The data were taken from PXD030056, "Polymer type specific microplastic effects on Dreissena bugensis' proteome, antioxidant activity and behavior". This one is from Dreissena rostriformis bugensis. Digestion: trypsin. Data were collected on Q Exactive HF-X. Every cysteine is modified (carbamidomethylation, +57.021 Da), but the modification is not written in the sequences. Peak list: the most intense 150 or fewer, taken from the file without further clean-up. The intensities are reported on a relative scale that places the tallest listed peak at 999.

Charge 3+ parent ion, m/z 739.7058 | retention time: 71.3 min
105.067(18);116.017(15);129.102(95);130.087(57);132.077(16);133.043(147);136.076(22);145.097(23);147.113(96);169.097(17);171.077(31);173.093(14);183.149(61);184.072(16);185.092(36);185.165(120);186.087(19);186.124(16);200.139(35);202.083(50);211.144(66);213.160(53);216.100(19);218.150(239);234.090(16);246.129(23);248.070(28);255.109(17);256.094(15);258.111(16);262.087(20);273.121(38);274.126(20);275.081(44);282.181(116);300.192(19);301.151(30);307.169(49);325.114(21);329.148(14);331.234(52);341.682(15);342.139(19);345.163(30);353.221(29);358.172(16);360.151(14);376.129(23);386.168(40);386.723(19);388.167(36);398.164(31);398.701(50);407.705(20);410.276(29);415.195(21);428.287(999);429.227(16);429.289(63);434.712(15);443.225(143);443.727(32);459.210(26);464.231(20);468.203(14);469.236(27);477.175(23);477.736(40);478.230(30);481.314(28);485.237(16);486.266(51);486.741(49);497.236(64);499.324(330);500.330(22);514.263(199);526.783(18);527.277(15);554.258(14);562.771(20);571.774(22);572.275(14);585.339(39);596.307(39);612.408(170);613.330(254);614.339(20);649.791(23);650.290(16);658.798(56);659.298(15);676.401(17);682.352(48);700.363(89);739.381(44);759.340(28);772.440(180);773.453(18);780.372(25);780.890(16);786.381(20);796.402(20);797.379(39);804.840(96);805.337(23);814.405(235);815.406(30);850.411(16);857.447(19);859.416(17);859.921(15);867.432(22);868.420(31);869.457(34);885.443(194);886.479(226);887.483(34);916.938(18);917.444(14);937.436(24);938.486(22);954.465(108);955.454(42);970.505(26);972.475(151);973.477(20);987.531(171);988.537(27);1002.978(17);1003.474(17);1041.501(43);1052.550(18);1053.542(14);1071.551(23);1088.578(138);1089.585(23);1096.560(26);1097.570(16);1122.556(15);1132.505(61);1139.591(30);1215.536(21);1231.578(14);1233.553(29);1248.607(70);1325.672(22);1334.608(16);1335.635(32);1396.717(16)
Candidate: LVTADGTYATQSAFDKTSNVK (confidence 90%)
Molecular formula: C96H153N25O35 | Mass error: -0.2 ppm | Bond coverage: 8 of 20
Ion assignments: 129.102 -> y1-H2O, 130.087 -> y1-NH3, 136.076 -> imm Y, 147.113 -> y1, 185.165 -> a2, 213.160 -> b2, 676.401 -> y6, 859.416 -> y16++, 859.921 -> y16++ iso1, 916.938 -> y17++, 917.444 -> y17++ iso1, 1002.978 -> y19++, 1003.474 -> y19++ iso1, 1096.560 -> y10, 1097.570 -> y10 iso1, 1325.672 -> y12, 1396.717 -> y13